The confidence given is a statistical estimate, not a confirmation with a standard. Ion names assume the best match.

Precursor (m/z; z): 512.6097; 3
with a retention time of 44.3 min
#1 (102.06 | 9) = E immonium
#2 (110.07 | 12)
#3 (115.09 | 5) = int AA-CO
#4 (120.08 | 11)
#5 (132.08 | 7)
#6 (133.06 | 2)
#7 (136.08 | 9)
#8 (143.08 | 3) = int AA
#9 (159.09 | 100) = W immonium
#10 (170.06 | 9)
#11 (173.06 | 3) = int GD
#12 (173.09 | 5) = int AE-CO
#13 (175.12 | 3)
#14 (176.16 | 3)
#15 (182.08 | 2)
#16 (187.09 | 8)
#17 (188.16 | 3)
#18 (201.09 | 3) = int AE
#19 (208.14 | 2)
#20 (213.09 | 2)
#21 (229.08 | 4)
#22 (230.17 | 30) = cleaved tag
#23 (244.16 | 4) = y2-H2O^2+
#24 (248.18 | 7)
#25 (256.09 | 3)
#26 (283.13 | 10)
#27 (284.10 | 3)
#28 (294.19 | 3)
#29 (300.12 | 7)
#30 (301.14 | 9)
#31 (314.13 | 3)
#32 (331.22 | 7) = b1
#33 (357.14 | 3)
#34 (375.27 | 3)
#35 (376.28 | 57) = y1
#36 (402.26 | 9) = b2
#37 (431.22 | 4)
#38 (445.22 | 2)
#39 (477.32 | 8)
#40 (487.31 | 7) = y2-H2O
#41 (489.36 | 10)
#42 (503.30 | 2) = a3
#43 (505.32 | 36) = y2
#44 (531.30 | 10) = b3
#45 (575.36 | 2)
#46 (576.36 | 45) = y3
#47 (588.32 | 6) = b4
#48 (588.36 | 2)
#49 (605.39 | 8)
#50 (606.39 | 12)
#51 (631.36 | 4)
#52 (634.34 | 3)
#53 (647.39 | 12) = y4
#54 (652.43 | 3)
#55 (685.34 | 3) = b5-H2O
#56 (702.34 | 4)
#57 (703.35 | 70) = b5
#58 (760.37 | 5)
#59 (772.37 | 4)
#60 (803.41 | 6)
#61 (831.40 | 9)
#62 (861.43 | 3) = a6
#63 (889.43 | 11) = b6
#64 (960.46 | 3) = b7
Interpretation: (tmt)-TAEGDWAAEK(tmt)
P(correct): 0.99
PTMs: a TMT 6/10/11-plex tag on the N-terminus and a TMT 6/10/11-plex tag on K10 | Elemental formula: C62[13C]8H108N14[15N]2O22 | Precursor error: +2.6 ppm | Intensity explained: 68% | Cleavages seen: 9 of 9 | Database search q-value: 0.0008 | Neutral mass: 1534.807 Da

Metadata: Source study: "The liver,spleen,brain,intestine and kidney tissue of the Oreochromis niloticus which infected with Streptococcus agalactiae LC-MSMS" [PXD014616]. Species sampled: Oreochromis niloticus niloticus. Protease: trypsin. The instrument was Q Exactive, and the fragmentation method was HCD.